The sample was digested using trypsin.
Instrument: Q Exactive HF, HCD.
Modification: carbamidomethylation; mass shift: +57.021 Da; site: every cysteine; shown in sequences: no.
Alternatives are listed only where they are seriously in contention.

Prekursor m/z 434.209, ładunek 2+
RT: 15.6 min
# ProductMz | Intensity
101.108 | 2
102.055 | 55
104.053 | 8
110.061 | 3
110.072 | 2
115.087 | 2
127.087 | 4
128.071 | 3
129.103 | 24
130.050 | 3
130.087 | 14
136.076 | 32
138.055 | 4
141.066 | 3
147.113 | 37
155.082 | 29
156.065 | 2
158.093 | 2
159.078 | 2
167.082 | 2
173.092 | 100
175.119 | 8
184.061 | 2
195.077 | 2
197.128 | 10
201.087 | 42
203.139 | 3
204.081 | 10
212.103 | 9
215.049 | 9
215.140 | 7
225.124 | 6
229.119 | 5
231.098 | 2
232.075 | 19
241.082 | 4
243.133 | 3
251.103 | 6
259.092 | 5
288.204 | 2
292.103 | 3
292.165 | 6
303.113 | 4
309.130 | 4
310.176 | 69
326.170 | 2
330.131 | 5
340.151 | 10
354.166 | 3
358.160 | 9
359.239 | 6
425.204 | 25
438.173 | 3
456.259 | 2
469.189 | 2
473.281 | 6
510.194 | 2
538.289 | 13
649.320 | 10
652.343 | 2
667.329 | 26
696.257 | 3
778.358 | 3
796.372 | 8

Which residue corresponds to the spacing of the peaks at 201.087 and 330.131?
The gap amounts to 129.044; the matching residue is glutamate (E) at residue mass 129.043.

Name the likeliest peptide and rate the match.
{"AEEIDYK": "99%"}

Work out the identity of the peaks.
a2 173.092 | y2 310.176 | immonium E 102.055 | b2 201.087 | y1 147.113 | immonium Y 136.076 | y5 667.329 | y3 425.204 | y1-18 129.103 | y1-17 130.087 | y4 538.289 | y5-18 649.320 | internal-EID-18 340.151 | internal-EID 358.160 | y6 796.372 | internal-EI-28 215.140 | y2-18 292.165 | internal-EI-18 225.124 | internal-ID 229.119 | b3 330.131 | internal-EE 259.092 | internal-EE-18 241.082 | y6-18 778.358 | internal-EI 243.133 | immonium K 101.108 | internal-EE-28 231.098

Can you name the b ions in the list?
b2 and b3.

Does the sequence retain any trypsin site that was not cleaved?
No missed sites.